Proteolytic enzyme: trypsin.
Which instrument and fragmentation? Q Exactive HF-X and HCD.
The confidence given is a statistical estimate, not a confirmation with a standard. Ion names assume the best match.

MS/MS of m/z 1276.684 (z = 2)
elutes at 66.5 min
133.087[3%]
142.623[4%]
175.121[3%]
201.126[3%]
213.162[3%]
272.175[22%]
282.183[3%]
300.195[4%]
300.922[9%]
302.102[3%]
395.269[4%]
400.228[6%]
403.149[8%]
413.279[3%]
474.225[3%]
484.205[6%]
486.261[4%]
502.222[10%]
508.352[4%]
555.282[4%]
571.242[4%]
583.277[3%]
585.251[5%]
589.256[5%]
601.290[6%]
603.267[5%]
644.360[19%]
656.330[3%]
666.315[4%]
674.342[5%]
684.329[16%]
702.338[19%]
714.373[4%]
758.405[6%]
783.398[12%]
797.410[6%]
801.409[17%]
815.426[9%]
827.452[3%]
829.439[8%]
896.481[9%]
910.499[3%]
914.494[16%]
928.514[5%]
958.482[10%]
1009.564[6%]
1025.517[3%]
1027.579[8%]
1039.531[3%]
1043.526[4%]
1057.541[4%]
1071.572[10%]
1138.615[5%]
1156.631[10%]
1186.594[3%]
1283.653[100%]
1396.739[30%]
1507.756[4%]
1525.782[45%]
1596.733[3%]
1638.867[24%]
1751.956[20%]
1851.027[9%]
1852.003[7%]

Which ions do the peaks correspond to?
175.12	y1+
272.18	y2+
644.36	y5+
758.41	y6+
829.44	y7+
958.48	y8+
1071.57	y9+
1186.59	y10+
1283.65	y11+
1396.74	y12+
1525.78	y13+
1638.87	y14+
1751.96	y15+
1851.03	y16+
201.13	b2+
502.22	b5+
589.26	b6+
702.34	b7+
801.41	b8+
914.49	b9+
1027.58	b10+
1156.63	b11+
484.21	b5-H2O+
571.24	b6-H2O+
684.33	b7-H2O+
783.40	b8-H2O+
896.48	b9-H2O+
1009.56	b10-H2O+
1138.62	b11-H2O+
474.23	a5+
674.34	a7+
213.16	int. IV
282.18	int. SIV-H2O
300.20	int. SIV
302.10	int. DGE
403.15	int. TDGE
413.28	int. SIVL

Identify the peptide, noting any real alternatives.
VTDGESIVLIELPDIEANPFQPR (almost certain)

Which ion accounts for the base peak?
What appears at m/z 1283.653 is y11+, namely the last 11 residues (PDIEANPFQPR), charge 1+.

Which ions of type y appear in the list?
y1, y2, y5, y6, y7, y8, y9, y10, y11, y12, y13, y14, y15 and y16.